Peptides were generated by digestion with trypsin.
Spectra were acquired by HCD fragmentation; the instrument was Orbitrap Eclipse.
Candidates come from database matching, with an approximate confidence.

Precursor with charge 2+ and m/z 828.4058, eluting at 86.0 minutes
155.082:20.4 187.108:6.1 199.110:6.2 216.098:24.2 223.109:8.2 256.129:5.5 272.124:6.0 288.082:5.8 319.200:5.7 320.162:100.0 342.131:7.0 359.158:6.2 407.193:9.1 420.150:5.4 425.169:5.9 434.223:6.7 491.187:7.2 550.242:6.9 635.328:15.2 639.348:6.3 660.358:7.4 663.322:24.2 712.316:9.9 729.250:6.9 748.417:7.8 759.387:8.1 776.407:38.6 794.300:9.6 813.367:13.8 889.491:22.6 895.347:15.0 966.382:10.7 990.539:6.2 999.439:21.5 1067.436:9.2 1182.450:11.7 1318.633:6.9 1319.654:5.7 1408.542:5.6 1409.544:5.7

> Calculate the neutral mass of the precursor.
That works out to 1654.797 Da: (m/z − 1.00728) × 2.

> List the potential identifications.
HGSGPNIILTGDSSPGF, high, 99%

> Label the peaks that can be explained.
223.11: y2, 320.16: y3, 407.19: y4, 550.24: b6, 663.32: b7, 776.41: b8, 889.49: b9, 990.54: b10, 759.39: b8-NH3, 1318.63: b14-H2O, 635.33: a7, 748.42: a8, 155.08: int. GP, 272.12: int. SSP

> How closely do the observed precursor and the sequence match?
The mass error is +1.2 ppm, as the calculated m/z is 828.4048.

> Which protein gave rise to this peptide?
CREB-regulated transcription coactivator 2 (CRTC2, Q53ET0), residues 611 to 627.

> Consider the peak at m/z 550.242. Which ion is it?
That's b6 at m/z 550.242, in other words the first 6 residues (HGSGPN), charge 1+.

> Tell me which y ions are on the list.
y2, y3 and y4.